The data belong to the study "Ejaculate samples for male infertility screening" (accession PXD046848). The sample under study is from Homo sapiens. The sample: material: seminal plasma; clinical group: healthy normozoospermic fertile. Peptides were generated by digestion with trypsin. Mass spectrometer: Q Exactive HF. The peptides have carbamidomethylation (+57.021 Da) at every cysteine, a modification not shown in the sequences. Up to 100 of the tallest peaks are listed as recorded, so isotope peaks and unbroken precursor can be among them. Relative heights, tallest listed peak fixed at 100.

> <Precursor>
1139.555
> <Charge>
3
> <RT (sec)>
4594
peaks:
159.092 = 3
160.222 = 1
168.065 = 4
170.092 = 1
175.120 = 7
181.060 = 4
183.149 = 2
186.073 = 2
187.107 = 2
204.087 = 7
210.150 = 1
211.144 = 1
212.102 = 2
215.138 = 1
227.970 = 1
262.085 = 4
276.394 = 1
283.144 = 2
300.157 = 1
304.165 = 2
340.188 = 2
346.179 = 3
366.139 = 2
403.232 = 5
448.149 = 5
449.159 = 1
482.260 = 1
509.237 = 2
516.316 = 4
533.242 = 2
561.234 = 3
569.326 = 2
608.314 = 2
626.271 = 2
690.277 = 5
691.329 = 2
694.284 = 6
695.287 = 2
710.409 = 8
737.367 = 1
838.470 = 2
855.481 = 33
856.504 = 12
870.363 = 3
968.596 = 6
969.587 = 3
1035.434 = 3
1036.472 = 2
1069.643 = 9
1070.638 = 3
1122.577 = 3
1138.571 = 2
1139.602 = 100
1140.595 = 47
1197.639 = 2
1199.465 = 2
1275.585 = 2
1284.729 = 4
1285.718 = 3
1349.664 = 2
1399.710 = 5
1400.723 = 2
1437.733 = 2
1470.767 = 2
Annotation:
ion	m/z
y1	175.120
y2	304.165
y3	403.232
y4	516.316
y7	855.481
y8	968.596
y9	1069.643
y11	1284.729
y13	1470.767
b2	262.085
b4	448.149
b5	561.234
b6	690.277
b9	1035.434
y7-NH3	838.470
b8-H2O	870.363
a5	533.242
internal LP-CO	183.149
internal LP	211.144
internal TL	215.138
internal GEI	300.157
internal IEP	340.188
internal PTF	346.179
internal PTFY	509.237
y9 isotope	1070.638
Sequence: NM[Oxidation]GEIEPTFYVTLYGTNADSQTLPLEIVER, probability 90%
Mods: oxidation on M2 | Formula: C151H234N36O52S | Backbone bonds with an ion: 14 of 29 | Protein: Endothelial lipase (LIPG, Q9Y5X9) | Residues: 360-389 | Precursor neutral mass: 3415.643 Da